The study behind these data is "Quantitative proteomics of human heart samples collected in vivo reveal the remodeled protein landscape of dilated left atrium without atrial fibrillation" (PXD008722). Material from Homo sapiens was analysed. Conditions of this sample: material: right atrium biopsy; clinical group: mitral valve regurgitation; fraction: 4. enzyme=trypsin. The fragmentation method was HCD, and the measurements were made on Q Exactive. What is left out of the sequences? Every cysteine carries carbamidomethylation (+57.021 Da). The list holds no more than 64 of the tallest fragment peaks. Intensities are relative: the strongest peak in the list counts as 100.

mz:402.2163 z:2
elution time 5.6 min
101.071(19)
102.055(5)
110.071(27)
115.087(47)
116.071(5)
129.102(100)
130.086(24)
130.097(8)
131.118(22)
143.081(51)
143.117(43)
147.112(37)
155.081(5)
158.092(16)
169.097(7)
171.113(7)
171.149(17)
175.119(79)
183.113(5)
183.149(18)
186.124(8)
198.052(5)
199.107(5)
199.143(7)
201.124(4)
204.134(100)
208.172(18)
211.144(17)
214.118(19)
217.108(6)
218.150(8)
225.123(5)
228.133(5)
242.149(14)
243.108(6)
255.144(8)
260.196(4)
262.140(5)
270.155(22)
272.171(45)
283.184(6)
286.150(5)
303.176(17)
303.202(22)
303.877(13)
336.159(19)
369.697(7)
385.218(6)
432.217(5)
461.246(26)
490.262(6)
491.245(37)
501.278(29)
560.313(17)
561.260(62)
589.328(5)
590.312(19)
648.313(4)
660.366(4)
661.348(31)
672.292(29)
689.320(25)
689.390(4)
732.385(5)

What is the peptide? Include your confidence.
  AAAVSAEGK | 99%

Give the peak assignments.
147.11 [y1], 204.13 [y2], 491.25 [y5], 590.31 [y6], 661.35 [y7], 732.39 [y8], 143.08 [b2], 214.12 [b3], 129.10 [y1-H2O], 130.09 [y1-NH3], 115.09 [a2], 186.12 [a3], 242.15 [int AAV], 102.06 [Imm-E]

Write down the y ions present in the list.
y1, y2, y5, y6, y7 and y8.